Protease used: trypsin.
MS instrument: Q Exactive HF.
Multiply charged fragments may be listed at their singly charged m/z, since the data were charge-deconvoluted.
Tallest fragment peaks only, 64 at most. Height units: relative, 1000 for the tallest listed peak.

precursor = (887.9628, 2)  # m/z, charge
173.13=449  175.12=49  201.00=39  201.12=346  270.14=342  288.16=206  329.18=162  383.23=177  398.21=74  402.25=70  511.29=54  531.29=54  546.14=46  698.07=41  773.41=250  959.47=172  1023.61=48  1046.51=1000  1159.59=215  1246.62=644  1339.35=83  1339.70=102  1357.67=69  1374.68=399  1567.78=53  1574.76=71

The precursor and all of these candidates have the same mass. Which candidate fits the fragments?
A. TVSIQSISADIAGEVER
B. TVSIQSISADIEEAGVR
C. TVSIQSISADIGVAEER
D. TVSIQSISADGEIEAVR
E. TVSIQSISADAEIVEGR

Result: B, TVSIQSISADIEEAGVR. Matched b and y ion counts: 9 for A, 11 for B, 9 for C, 9 for D and 9 for E.

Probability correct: 0.99
Interpreted peaks:
y10	1046.51
y12	1246.62
a2	173.13
y13	1374.68
b2	201.12
b3-H2O	270.14
y7	773.41
y11	1159.59
b3	288.16
b4-H2O	383.23
y9	959.47
int SIQ	329.18
y4	402.25
y13-NH3	1357.67
b5-H2O	511.29
y5	531.29
y1	175.12